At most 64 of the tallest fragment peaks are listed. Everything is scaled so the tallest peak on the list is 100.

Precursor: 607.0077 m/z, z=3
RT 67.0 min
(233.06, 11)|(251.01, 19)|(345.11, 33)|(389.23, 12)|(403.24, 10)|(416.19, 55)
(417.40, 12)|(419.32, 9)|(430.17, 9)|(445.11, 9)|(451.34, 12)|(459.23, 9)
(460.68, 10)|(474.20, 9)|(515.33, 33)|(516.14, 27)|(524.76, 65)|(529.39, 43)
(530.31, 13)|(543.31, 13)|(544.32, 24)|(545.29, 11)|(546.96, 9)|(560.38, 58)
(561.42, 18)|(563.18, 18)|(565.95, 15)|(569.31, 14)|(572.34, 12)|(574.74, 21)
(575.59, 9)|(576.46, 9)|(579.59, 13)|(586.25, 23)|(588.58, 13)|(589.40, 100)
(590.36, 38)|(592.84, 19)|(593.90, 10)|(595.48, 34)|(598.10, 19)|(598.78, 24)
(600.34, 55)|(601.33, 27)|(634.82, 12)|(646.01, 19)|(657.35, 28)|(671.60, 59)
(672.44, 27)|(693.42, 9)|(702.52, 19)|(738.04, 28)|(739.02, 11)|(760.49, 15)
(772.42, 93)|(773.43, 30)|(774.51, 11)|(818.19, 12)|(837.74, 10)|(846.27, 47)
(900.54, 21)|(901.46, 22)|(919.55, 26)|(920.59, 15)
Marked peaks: 772.42 (y(8) or b(8)), 524.76 (y(10)^2 or b(10)^2), 671.60 (y(7)), 600.34 (y(6)), 416.19 (y(4)), 846.27 (y(17)^2), 529.39 (y(5)), 345.11 (y(3)), 515.33 (b(10)-H2O^2 or y(10)-H2O^2), 657.35 (b(7)), 738.04 (b(15)^2), 601.33 (y(6) 13C), 672.44 (y(7) 13C), 919.55 (y(9)), 586.25 (b(6)), 900.54 (b(9)), 574.74 (b(11)^2), 646.01 (b(13)^2), 702.52 (b(14)^2), 920.59 (y(9) 13C), 569.31 (b(6)-NH3), 530.31 (y(5) 13C)
Sequence: KGDTALADKFTAAIAGIR, probability 99%
Mods: none | Monoisotopic mass: 1817.9999 Da | Matched intensity: 50% | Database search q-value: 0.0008 | Measured neutral mass: 1818.001 Da

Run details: The protease used was trypsin. Note that the instrument was LTQ Orbitrap Elite. Fragment m/z values are accurate only to about 0.5.